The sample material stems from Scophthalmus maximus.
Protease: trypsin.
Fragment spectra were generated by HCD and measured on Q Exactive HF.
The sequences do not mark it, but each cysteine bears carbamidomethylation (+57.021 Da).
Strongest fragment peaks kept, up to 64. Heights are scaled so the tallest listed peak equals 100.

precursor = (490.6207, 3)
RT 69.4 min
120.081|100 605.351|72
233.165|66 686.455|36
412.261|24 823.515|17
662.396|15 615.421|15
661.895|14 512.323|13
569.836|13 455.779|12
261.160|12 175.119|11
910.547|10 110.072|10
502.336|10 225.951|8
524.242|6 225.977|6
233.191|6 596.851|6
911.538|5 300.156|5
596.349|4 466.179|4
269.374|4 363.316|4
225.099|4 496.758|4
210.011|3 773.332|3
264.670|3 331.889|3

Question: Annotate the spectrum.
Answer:
y1 +R	175.119
y4 +TLL	502.336
y5 +I	615.421
y6 +A	686.455
y7 +H	823.515
y7++	412.261
y8 +S	910.547
y8++	455.779
y9++ +L	512.323
y10++ +D	569.836
y11++ +A	605.351
y12++ +L	661.895
b2 +FL	261.160
y11-H2O++	596.349
a2	233.165
int(SH)	225.099
int(LAD)	300.156
Imm-H	110.072
Imm-F	120.081
y11-H2O++ 13C	596.851
y12++ 13C	662.396

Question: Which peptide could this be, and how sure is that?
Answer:
1) FLADLSHAITLLR - 0.99

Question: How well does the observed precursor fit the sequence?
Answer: Error 0.0 ppm vs. calculated m/z 490.6207.

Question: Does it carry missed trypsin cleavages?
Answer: It has none.

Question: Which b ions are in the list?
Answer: b2.